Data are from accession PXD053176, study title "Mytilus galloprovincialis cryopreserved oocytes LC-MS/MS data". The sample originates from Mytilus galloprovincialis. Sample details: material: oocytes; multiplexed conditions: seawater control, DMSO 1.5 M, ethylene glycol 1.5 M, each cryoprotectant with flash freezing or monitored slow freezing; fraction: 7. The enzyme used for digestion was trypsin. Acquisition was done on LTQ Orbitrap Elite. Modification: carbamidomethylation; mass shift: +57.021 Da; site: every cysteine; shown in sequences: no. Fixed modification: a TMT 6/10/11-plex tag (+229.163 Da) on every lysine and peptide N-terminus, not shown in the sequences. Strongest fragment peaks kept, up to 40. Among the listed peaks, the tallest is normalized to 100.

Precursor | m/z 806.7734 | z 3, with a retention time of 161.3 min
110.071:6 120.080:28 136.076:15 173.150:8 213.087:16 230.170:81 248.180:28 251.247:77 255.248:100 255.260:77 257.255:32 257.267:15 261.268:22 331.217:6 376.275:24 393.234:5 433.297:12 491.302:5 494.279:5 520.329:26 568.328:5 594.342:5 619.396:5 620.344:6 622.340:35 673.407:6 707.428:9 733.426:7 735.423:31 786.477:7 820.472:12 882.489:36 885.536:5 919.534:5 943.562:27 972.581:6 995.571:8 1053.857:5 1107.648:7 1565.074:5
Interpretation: YTQIFINNEFVNSVSGK 0.99
Modified residues: only the fixed ones
Precursor error: -0.5 ppm
Explained intensity: 42%
Bonds covered: 12 of 16
Observed mass: 2417.298 Da
Order not shown by the fragments: N7-F10, N12-S13
Assignments: 120.080 = immonium F, 136.076 = immonium Y, 230.170 = tag ion, 376.275 = y1, 393.234 = b1, 433.297 = y2, 494.279 = b2, 520.329 = y3, 594.342 = a3, 619.396 = y4, 622.340 = b3, 707.428 = a4, 735.423 = b4, 820.472 = y6, 882.489 = b5, 919.534 = y7, 995.571 = b6